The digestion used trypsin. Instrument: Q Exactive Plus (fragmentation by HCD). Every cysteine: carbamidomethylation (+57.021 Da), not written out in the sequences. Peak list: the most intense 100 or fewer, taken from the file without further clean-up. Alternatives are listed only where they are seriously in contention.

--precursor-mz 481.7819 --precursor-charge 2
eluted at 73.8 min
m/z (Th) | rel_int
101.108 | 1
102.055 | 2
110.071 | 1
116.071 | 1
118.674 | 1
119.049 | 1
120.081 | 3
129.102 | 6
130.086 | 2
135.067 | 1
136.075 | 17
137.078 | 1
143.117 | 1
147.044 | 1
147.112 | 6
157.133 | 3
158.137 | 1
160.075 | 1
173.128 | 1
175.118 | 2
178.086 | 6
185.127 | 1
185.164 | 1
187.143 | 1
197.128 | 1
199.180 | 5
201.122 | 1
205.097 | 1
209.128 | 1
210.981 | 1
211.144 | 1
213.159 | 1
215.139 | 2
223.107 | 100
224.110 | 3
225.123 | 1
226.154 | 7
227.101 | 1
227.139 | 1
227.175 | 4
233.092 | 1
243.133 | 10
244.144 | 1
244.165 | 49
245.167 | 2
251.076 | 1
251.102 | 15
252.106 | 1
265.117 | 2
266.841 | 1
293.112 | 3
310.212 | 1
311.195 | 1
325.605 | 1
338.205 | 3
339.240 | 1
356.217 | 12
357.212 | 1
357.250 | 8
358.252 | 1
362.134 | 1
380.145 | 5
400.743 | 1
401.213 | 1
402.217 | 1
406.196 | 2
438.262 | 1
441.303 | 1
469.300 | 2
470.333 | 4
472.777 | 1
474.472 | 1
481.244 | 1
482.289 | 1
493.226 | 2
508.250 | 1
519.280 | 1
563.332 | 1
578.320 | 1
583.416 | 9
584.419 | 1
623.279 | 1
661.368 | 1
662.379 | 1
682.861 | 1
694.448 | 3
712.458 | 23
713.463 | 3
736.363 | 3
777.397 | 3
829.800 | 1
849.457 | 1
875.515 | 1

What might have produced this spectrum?
SYELLLPK
Certainty: 0.99

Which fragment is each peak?
ion	m/z
a2	223.11
y2	244.17
y6	712.46
Y immonium	136.08
b2	251.10
int(ELL)	356.22
int(EL)	243.13
y5	583.42
y3	357.25
y2-H2O	226.15
y1	147.11
y1-H2O	129.10
int(LL-CO)	199.18
b3	380.15
y4	470.33
int(LL)	227.18
a2 M+1	224.11
y6 M+1	713.46
y6-H2O	694.45
int(YE)	293.11
int(ELL-H2O)	338.21
y1-NH3	130.09
y2 M+1	245.17
b4	493.23
int(EL-CO)	215.14
int(ELLL)	469.30
E immonium	102.06
int(YE-CO)	265.12
int(YEL)	406.20
y7	875.52
K immonium	101.11
y5 M+1	584.42
int(YELL)	519.28
y7++	438.26
int(EL-H2O)	225.12
y3 M+1	358.25
int(LP)	211.14
b2 M+1	252.11
y3-H2O	339.24
y2-NH3	227.14
Y immonium M+1	137.08
b3-H2O	362.13
b2-H2O	233.09
p-H2O++	472.78

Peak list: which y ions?
y1, y2, y3, y4, y5, y6 and y7.

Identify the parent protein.
Metallo-beta-lactamase domain-containing protein (Mp_3g05170, A0AAF6AXL3), residues 399 to 406 (shared; other genes: 2).

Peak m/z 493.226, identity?
At m/z 493.226: b4, corresponding to the first 4 residues (SYEL), charge 1+.

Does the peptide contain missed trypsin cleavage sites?
None present.